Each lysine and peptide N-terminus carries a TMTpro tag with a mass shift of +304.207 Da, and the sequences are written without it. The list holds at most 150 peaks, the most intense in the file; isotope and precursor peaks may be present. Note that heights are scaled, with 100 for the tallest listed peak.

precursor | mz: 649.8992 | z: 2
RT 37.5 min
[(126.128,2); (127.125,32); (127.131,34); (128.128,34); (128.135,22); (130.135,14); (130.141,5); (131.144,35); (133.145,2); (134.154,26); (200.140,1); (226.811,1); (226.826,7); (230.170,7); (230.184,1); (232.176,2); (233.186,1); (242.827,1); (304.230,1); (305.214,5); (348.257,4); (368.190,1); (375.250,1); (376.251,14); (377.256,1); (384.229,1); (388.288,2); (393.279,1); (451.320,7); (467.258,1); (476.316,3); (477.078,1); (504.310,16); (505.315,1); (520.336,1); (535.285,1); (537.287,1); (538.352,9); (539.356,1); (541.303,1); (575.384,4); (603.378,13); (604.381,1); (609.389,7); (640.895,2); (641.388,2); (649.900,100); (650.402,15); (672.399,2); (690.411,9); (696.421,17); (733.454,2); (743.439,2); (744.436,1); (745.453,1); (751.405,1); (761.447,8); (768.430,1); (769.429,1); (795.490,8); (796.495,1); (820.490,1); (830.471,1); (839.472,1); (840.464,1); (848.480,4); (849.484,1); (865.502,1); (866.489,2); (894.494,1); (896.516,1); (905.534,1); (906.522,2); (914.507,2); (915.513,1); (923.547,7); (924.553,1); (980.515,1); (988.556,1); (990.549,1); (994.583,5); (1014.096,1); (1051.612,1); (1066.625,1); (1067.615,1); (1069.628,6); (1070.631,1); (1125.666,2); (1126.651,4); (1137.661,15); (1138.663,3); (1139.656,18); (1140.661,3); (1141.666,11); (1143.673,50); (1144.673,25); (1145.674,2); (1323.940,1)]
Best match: AQVSASK
Confidence: confident, 99%
Modifications: only the fixed ones; Molecular formula: C44[13C]14H101N11[15N]4O17; Calculated monoisotopic mass: 1297.7851 Da; Error: -1.0 ppm; Backbone bonds with an ion: 6 of 6; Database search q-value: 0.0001; Neutral mass: 1297.784 Da
Assigned peaks: tag reporter 126.128 | tag reporter 127.125 | tag reporter 127.131 | tag reporter 128.128 | tag reporter 128.135 | tag reporter 130.135 | tag reporter 130.141 | tag reporter 131.144 | tag reporter 133.145 | tag reporter 134.154 | whole tag 305.214 | a1 348.257 | b1 376.251 | b1 13C 377.256 | y1 451.320 | a2 476.316 | b2 504.310 | b2 13C 505.315 | y2 538.352 | y2 13C 539.356 | a3 575.384 | b3 603.378 | b3 13C 604.381 | y3 609.389 | precursor-H2O^2 640.895 | precursor-NH3^2 641.388 | precursor^2 649.900 | precursor^2 13C 650.402 | b4-H2O 672.399 | b4 690.411 | y4 696.421 | a5 733.454 | b5-H2O 743.439 | b5-H2O 13C 744.436 | b5 761.447 | y5 795.490 | y5 13C 796.495 | a6 820.490 | b6-H2O 830.471 | b6 848.480 | b6 13C 849.484 | y6-H2O 905.534 | y6-NH3 906.522 | y6 923.547 | y6 13C 924.553

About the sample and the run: The proteins were cleaved with trypsin. Instrument: Orbitrap Fusion Lumos.